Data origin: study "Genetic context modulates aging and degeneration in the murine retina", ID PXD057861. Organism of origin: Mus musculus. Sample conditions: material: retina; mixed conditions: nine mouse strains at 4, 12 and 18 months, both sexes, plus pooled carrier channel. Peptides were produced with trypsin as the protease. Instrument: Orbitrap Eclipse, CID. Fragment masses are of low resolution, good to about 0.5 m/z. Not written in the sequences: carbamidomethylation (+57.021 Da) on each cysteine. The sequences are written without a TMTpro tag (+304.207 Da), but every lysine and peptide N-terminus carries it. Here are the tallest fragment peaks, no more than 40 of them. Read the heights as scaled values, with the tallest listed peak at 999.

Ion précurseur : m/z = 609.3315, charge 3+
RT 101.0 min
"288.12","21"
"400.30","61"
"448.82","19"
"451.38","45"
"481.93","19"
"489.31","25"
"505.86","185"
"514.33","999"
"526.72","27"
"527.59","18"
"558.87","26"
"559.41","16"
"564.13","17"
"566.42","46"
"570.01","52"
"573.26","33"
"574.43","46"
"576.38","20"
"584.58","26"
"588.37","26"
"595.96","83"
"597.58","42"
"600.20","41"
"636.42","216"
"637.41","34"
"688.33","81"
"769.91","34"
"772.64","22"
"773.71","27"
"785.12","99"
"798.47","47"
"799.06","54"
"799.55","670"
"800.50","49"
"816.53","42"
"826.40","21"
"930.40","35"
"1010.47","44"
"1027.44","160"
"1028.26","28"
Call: LAFYPNQDGDILR - 0.99
Matched intensity: 78% | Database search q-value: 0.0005 | Source protein: GTPase-activating protein and VPS9 domain-containing protein 1 (Gapvd1, Q6PAR5) | Protein's organism: Mus musculus | Order not shown by the fragments: L1-A2, G9-I11
Identified fragments:
ion	m/z
y2	288.12
b2	489.31
b6++	505.86
y9++	514.33
b7++	570.01
y5	573.26
y10++	595.96
b3	636.42
b3 iso1	637.41
y6	688.33
b11++	769.91
b4	799.55
b4 iso1	800.50
b12++	826.40
y8	930.40
b6	1010.47
y9	1027.44
y9 iso1	1028.26